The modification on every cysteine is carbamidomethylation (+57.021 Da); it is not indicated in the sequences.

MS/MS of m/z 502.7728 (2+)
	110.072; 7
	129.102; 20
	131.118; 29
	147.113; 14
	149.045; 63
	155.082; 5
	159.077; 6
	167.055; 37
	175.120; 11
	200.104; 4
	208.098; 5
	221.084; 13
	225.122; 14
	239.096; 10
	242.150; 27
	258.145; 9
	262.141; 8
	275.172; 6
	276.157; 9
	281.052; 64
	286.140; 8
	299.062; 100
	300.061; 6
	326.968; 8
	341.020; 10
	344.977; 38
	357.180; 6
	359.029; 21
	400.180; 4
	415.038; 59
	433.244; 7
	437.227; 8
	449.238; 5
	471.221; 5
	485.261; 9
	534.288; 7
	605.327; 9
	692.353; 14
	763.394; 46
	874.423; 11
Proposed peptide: LQASATSAQK
Estimated confidence: 99%
Calculated monoisotopic mass: 1003.5298 Da
Precursor error: +1.2 ppm
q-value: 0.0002
Residues the ladder does not order: L1-Q2, S7-A8
What each peak is: {"y1": 147.113, "y2": 275.172, "y4": 433.244, "y5": 534.288, "y6": 605.327, "y7": 692.353, "y8": 763.394, "b2": 242.150, "y1-H2O": 129.102, "y2-NH3": 258.145, "y9-NH3": 874.423, "y9-H2O^2+": 437.227, "b2-NH3": 225.122}

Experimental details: Digestion was done with trypsin. Run on Orbitrap Exploris 240, fragmented with HCD.